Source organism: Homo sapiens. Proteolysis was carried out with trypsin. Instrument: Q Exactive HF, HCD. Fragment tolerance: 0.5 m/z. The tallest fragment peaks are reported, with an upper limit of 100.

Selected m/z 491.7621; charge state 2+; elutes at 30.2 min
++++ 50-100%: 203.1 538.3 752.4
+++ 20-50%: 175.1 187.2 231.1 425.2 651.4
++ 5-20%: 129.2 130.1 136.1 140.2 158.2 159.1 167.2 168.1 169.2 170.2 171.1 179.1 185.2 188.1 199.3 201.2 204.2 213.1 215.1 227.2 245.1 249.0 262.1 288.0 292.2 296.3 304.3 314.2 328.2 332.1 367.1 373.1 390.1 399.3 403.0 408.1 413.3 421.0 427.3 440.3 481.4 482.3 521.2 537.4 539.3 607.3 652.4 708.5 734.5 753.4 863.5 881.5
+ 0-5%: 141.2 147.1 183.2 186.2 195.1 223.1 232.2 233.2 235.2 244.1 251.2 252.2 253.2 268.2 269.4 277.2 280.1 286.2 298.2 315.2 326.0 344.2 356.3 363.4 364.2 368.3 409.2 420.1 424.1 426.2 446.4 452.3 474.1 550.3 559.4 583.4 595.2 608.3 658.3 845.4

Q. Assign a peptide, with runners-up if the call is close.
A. TETIIYSR [very high]

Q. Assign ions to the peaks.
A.
- y6+, 752.4
- y4+, 538.3
- a2+, 203.1
- b2+, 231.1
- y3+, 425.2
- y5+, 651.4
- y1+, 175.1
- b3-H2O+, 314.2
- y6+ isotope, 753.4
- b3+, 332.1
- y3-NH3+, 408.1
- imm(Y), 136.1
- y2+, 262.1
- y2-NH3+, 245.1
- y4+ isotope, 539.3
- y7-H2O+, 863.5
- b4-H2O+, 427.3
- y5+ isotope, 652.4
- b2-H2O+, 213.1
- y7+, 881.5
- y3-NH3+ isotope, 409.2
- y3+ isotope, 426.2
- y2-H2O+, 244.1